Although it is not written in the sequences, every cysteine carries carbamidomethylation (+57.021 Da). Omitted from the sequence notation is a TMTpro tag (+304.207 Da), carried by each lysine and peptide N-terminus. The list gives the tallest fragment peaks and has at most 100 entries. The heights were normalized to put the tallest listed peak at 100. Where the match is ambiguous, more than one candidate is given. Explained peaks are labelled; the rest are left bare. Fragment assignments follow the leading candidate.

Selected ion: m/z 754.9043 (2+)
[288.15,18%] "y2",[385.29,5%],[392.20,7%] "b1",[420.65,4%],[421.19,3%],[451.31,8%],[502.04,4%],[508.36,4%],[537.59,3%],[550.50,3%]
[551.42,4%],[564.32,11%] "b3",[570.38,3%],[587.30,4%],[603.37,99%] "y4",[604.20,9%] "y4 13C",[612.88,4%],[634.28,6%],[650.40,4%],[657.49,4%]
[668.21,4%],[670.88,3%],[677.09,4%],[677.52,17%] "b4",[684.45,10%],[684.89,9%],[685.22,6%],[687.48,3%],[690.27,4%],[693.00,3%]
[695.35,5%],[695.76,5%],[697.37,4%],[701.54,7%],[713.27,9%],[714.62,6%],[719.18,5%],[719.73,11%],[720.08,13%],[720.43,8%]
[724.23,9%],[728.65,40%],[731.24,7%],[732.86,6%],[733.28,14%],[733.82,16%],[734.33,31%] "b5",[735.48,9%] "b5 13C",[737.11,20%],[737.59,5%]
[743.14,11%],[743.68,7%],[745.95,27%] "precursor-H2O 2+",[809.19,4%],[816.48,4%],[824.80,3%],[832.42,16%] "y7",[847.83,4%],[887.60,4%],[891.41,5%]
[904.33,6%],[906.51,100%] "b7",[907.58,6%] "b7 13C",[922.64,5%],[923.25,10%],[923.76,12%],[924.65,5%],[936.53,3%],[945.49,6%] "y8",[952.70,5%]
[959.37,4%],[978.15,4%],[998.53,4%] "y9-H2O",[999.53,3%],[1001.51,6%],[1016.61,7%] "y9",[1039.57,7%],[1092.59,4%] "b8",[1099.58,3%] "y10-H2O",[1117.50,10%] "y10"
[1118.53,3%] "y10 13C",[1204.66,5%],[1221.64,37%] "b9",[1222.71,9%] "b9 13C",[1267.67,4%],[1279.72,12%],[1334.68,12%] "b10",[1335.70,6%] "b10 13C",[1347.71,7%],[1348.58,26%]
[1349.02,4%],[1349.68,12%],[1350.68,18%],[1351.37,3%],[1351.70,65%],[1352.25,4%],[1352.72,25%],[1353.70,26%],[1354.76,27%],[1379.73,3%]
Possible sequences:
1. STALGGDWELR 0.99
Modifications: only the fixed ones | Elemental formula: C60[13C]7H106N16[15N]2O21 | Monoisotopic mass: 1507.7955 Da | Intensity explained: 41% | Cleavages seen: 9 of 10 | From protein: 2-hydroxyhepta-2,4-diene-1,7-dioate isomerase (KY5_2588c, A0A291Q7V5) | Residues: 270-280 | Protein's organism: Streptomyces formicae | Measured neutral mass: 1507.794 Da | Order taken from the database: G6-D7

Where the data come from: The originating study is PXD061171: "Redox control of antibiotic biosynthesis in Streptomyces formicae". The specimen is from Streptomyces formicae. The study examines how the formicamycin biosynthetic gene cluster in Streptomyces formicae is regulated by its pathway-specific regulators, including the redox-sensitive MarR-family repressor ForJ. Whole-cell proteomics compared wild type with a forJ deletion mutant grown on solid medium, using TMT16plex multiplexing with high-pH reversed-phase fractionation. Sample details: material: whole-cell biomass; medium: SFM agar; time: 5 days growth. Protein digestion was performed with trypsin. Instrument: Orbitrap Eclipse, CID. Expect fragment mass errors of up to 0.5 m/z.